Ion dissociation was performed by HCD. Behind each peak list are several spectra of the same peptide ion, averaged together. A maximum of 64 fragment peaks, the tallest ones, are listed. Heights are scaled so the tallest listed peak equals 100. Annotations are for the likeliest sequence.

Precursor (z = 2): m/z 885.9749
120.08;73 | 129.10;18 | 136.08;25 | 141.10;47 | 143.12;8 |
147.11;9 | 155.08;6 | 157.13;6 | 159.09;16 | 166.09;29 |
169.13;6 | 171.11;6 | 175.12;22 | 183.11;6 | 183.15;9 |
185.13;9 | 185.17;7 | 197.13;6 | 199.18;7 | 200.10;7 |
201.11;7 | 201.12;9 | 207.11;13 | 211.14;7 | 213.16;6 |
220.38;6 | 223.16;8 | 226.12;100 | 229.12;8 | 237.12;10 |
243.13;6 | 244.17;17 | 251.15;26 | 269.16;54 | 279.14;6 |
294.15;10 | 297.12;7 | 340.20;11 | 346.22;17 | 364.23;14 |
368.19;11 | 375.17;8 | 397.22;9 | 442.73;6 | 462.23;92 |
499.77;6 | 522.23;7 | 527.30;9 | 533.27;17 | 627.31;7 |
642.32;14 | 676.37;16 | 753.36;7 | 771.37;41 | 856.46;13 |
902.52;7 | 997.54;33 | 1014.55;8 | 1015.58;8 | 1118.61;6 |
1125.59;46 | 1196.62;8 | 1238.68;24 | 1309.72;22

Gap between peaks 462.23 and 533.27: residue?
For a gap of 71.04, the match is alanine (A), with residue mass 71.04.

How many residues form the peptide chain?
A total of 16 residues.

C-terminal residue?
Residue: phenylalanine (F).

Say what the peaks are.
y1 at 166.09; y2 at 237.12; y3 at 294.15; y5 at 462.23; y6 at 533.27; b2 at 251.15; b3 at 364.23; b4 at 527.30; b5 at 642.32; b6 at 771.37; b8 at 997.54; b9 at 1125.59; b10 at 1238.68; b11 at 1309.72; b3-H2O at 346.22; b6-H2O at 753.36; a2 at 223.16; int(LA-CO) at 157.13; int(LA) at 185.13; int(AGA) at 200.10; int(PAG) at 226.12; int(EI) at 243.13; Imm-F at 120.08; Imm-Y at 136.08

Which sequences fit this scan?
{"HLIYDEILQLAPAGAF": "99%"}